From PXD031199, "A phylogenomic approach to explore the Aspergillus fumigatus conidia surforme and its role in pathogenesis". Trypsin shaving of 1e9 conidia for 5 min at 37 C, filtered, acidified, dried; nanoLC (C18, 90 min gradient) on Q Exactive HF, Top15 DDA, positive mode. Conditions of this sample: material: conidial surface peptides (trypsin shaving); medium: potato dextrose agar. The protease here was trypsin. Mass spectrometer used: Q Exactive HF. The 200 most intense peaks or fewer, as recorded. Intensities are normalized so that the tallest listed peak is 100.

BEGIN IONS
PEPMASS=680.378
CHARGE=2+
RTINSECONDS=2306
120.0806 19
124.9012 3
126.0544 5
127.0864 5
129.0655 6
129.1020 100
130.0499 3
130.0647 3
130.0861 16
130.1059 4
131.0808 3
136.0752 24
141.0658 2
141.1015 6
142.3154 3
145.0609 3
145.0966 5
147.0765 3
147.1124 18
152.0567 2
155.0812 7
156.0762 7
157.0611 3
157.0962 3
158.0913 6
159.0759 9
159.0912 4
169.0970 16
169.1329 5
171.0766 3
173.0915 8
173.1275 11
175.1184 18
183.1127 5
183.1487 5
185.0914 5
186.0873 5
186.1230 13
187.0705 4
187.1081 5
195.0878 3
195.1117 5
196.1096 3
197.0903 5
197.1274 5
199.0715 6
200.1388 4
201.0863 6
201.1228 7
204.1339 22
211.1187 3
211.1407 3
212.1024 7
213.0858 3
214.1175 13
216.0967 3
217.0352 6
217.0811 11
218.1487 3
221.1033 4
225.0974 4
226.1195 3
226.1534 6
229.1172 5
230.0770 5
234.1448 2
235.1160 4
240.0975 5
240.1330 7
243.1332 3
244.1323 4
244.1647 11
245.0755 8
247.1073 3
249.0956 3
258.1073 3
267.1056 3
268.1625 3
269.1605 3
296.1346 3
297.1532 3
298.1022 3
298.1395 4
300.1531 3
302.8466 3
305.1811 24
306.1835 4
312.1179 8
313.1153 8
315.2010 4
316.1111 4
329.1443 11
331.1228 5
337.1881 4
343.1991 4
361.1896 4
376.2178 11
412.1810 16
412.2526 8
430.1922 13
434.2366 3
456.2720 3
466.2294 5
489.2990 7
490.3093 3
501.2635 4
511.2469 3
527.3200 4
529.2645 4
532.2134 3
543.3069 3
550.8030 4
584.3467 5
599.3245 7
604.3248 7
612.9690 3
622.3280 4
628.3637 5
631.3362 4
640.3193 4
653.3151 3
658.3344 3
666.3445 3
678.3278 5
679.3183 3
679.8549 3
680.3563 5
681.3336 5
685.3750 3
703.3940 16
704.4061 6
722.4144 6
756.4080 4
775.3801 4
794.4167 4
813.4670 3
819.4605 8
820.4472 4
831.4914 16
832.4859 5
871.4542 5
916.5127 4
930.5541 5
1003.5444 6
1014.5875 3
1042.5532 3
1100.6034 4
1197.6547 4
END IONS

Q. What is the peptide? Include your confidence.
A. VNDTVKVDIATGK [99%]

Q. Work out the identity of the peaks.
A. y1-H2O 129.1020; y1-NH3 130.0861; y1 147.1124; a2 186.1230; y2-NH3 187.1081; b2-H2O 196.1096; b2-NH3 197.0903; y2 204.1339; b2 214.1175; internal DIA 300.1531; y3 305.1811; y3 M+1 306.1835; b3-NH3 312.1179; internal NDT-H2O 313.1153; b3 329.1443; internal NDT 331.1228; y7-H2O++ 343.1991; y4 376.2178; b4-H2O 412.1810; b4 430.1922; y5 489.2990; a5 501.2635; b5-H2O 511.2469; b5 529.2645; y6 604.3248; y12-NH3++ 622.3280; y7 703.3940; y8 831.4914; b8 871.4542; y9 930.5541; y10-NH3 1014.5875

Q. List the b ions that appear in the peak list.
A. b2, b3, b4, b5 and b8.

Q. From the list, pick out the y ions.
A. y1, y2, y3, y4, y5, y6, y7, y8 and y9.